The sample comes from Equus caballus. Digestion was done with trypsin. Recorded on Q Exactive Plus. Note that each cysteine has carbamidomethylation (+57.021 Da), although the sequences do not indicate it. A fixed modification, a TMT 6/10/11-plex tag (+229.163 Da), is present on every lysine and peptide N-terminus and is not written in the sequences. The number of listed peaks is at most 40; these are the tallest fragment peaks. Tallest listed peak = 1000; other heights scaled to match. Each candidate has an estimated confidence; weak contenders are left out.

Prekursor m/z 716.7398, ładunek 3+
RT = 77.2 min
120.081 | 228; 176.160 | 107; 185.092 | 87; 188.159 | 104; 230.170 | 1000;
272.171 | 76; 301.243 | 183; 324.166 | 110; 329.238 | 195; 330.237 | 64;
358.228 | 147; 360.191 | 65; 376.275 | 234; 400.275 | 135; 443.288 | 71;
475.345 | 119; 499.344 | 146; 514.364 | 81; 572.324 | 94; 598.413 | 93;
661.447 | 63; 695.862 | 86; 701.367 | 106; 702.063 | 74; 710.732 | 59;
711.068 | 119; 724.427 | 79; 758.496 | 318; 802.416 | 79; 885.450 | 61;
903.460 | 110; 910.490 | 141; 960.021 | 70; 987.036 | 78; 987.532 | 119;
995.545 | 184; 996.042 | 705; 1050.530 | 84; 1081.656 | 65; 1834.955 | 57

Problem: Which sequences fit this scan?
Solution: VNEETTFPSRPSVVK (99%)

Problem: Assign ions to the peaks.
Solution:
120.081  imm(F)
185.092  internal-PS
230.170  whole tag
301.243  a1
329.238  b1
376.275  y1
475.345  y2
572.324  b3
661.447  y4
695.862  b10²⁺
701.367  b4
710.732  prec-H2O³⁺
711.068  prec-NH3³⁺
724.427  y11²⁺
758.496  y5
802.416  b5
885.450  b6-H2O
903.460  b6
910.490  y14²⁺
1050.530  b7
1081.656  y8-NH3

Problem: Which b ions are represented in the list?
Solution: b1, b3, b4, b5, b6, b7 and b10.